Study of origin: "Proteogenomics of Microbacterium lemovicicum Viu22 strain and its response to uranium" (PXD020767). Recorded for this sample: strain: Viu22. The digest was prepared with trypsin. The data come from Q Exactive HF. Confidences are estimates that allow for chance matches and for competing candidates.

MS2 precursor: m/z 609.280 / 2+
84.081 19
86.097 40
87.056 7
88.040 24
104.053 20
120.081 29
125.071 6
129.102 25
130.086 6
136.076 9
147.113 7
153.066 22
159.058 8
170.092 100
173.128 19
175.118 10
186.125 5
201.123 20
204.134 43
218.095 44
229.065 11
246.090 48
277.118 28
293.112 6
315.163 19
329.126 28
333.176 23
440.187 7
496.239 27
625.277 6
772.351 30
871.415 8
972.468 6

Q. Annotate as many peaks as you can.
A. b2 (246.09), a2 (218.10), y2 (204.13), y6 (772.35), Imm-F (120.08), int FE (277.12), b3-H2O (329.13), y4 (496.24), y1-H2O (129.10), y3 (333.18), Imm-M (104.05), int TV (201.12), y3-H2O (315.16), int TV-CO (173.13), Imm-K-NH3 (84.08), b2-NH3 (229.07), Imm-Y (136.08), y7 (871.42), y1 (147.11), a1 (87.06), y8 (972.47), y5 (625.28), int EY (293.11), y1-NH3 (130.09), y2-H2O (186.13)

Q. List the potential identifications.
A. NMTVFEYEGK 0.99

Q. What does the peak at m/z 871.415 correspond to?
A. You are looking at y7 at m/z 871.415, which corresponds to the last 7 residues (VFEYEGK), charge 1+.

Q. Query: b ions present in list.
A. b2.

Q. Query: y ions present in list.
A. y1, y2, y3, y4, y5, y6, y7 and y8.